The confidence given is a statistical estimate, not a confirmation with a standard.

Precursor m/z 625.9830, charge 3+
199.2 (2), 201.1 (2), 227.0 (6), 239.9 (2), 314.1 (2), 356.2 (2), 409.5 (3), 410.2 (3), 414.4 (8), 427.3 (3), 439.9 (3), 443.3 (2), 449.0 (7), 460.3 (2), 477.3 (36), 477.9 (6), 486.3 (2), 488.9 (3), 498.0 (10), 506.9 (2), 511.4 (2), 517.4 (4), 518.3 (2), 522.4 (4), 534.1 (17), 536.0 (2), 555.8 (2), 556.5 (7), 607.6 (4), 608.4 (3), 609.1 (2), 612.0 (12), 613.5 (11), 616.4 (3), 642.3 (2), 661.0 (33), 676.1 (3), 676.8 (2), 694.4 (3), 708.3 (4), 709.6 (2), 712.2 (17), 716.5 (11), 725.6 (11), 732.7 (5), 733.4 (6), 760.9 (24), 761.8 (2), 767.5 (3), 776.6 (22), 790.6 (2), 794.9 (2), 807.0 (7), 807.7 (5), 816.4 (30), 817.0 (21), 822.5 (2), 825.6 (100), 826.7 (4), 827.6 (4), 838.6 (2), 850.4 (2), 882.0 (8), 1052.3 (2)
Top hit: LLEAEGVLGS(+79.97)PAHSFIR - almost certain, 99%
Formula: C81H131N22O27P | Bonds covered: 8 of 16 | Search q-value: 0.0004 | Precursor neutral mass: 1874.927 Da | Order taken from the database: L2-E3, V7-G9, P11-H13, S14-R17
Annotated peaks:
b(3): 356.2
b(4)-H2O: 409.5
y(7)++: 414.4
b(4): 427.3
y(8)-H3PO4++: 449.0
y(9)-H3PO4++: 477.3
y(8)++: 498.0
y(4): 522.4
y(10)-H3PO4++: 534.1
b(5): 556.5
y(12)-H3PO4++: 612.0
b(6): 613.5
y(12)++: 661.0
b(7)-H2O: 694.4
y(14)-H3PO4++: 712.2
y(13)-H2O++: 716.5
y(13)++: 725.6
y(14)++: 760.9
y(15)-H3PO4++: 776.6
y(15)-H2O++: 816.4
b(8) or y(15)++: 825.6
y(16)++: 882.0

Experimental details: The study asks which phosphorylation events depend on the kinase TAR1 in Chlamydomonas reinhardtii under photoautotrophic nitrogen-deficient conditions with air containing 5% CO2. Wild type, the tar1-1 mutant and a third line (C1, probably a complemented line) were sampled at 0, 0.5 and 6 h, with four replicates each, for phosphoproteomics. The sample: organism: Chlamydomonas reinhardtii; material: cells; genotype: tar1-1 mutant; medium: photoautotrophic, nitrogen-deficient, air with 5% CO2. Proteins were proteolysed with trypsin. MS instrument: LTQ Orbitrap. The fragment scans are low resolution (about ±0.5 m/z).